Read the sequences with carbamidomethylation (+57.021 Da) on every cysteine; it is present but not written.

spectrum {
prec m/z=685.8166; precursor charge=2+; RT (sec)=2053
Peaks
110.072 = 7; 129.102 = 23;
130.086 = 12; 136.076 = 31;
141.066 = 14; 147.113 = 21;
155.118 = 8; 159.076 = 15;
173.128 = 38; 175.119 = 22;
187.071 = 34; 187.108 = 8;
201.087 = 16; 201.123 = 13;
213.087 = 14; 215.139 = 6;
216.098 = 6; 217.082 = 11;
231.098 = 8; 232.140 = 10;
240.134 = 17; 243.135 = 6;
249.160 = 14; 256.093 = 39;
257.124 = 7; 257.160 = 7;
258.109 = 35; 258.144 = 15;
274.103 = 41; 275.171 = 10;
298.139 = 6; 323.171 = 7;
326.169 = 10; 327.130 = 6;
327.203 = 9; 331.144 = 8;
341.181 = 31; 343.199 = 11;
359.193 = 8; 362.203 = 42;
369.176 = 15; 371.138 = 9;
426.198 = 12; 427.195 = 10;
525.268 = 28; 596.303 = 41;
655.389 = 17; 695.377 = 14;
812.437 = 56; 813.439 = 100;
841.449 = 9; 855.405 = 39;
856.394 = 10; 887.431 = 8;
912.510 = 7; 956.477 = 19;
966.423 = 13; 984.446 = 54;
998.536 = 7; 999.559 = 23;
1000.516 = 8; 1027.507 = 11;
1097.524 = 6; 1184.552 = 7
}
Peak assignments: {"y(8)": 984.446, "y(3)": 362.203, "b(3)": 274.103, "y(5)": 596.303, "y(7)": 855.405, "b(3)-18": 256.093, "SI-28 internal": 173.128, "b(2)": 187.071, "Imm-Y": 136.076, "y(4)": 525.268, "y(1)-18": 129.102, "y(1)": 147.113, "y(2)-17": 258.144, "a(2)": 159.076, "b(4)-18": 369.176, "y(6)": 695.377, "SI internal": 201.123, "y(1)-17": 130.086, "y(2)": 275.171, "CVA internal": 331.144, "y(10)": 1184.552, "y(2)-18": 257.160, "y(9)": 1097.524, "IE internal": 243.135, "SQ internal": 216.098, "IE-28 internal": 215.139}
Best candidate: ADSIECVAYSQK
How sure: 99%
Modified residues: only the fixed ones | Formula: C57H91N15O22S | Intensity explained: 49% | From protein: Protein ImpD (MXAN_4809, Q1D303) | Position in protein: 28-39 | Organism: Myxococcus xanthus | Residues the ladder does not order: A1-D2

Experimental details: The sample was taken from Myxococcus xanthus DK 1622. Conditions of this sample: strain: DK1622 derivative. Proteins were subjected to digestion with trypsin. The spectra were recorded on Q Exactive.